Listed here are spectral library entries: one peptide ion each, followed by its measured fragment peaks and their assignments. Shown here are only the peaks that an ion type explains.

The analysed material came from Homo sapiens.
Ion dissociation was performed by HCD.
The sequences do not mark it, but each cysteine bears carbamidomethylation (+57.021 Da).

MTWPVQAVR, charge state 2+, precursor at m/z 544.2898
101.071/2 = Imm-Q
104.052/7 = Imm-M
159.091/100 = Imm-W
169.133/10 = internal PV-CO
175.118/13 = y(1)
197.128/5 = internal PV
200.102/2 = internal QA
205.100/9 = a(2)
215.084/5 = b(2)-H2O
233.094/5 = b(2)
257.160/4 = y(2)-NH3
260.138/3 = internal TW-CO
270.122/3 = internal TW-H2O
274.185/1 = y(2)
288.133/2 = internal TW
299.170/3 = internal VQA
325.186/9 = internal PVQ
345.223/4 = y(3)
396.223/7 = internal PVQA
401.162/2 = b(3)-H2O
456.254/4 = y(4)-NH3
473.281/14 = y(4)
495.292/2 = internal PVQAV
572.349/8 = y(5)
652.374/3 = y(6)-NH3
669.401/71 = y(6)
855.481/11 = y(7)
956.527/3 = y(8)
Certainty: very high

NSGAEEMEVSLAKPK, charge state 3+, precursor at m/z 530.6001
129.066/14 = internal GA
129.102/29 = y(1)-H2O
174.087/34 = a(2)
200.140/17 = internal AK
201.087/7 = internal AE
202.082/29 = b(2)
226.155/9 = y(2)-H2O
244.166/53 = y(2)
258.108/8 = internal GAE
259.091/8 = internal EE
261.090/12 = internal EM
322.210/13 = y(6)^2+
330.132/7 = internal AEE
372.261/18 = y(3)
443.297/38 = y(4)
501.786/11 = y(9)^2+
556.382/27 = y(5)
557.302/10 = y(10)-H2O^2+
566.307/18 = y(10)^2+
570.214/7 = b(6)-H2O
571.201/9 = b(6)-NH3
588.226/9 = b(6)
621.824/12 = y(11)-H2O^2+
630.830/15 = y(11)^2+
643.414/100 = y(6)
666.348/7 = y(12)^2+
694.858/32 = y(13)^2+
701.260/7 = b(7)-H2O
702.245/9 = b(7)-NH3
738.375/13 = y(14)^2+
742.481/39 = y(7)
830.297/9 = b(8)-H2O
831.285/12 = b(8)-NH3
871.526/29 = y(8)
1002.564/19 = y(9)
1131.607/10 = y(10)
Certainty: very high